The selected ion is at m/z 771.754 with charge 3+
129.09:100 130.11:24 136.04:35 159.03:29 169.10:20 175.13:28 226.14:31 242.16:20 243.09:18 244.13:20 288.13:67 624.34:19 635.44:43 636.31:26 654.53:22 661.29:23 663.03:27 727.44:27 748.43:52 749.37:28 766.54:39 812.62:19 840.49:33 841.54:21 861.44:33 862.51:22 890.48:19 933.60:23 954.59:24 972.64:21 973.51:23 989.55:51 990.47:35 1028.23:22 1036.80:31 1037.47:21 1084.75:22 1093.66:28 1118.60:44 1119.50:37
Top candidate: KLQDELLLNKEQLLAEMER
Conf.: secure, 99%
Also possible: nothing close
Formula: C100H173N27O33S | Matched intensity: 45% | From protein: Liprin-alpha-3 (Ppfia3, P60469) | Location: 471-489
Peak annotations: 748.43 y6, 989.55 y8, 1118.60 y9, 635.44 y5, 1119.50 y9+i, 990.47 y8+i, 840.49 b7, 861.44 y7, 1036.80 y17^2, 175.13 y1, 749.37 y6+i, 663.03 b11^2, 727.44 b6, 862.51 y7+i, 841.54 b7+i, 972.64 y16^2, 242.16 b2

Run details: Material from Mus musculus was analysed. Sample conditions: strain: Swiss; material: brain synaptic membrane fraction; time: postnatal day 15; extract: immunoprecipitation, on-bead tryptic digest. The proteins underwent trypsin digestion. Fragmentation: HCD; instrument: Orbitrap Fusion Lumos. Fragments were measured at unit resolution, so match them within 0.5 m/z.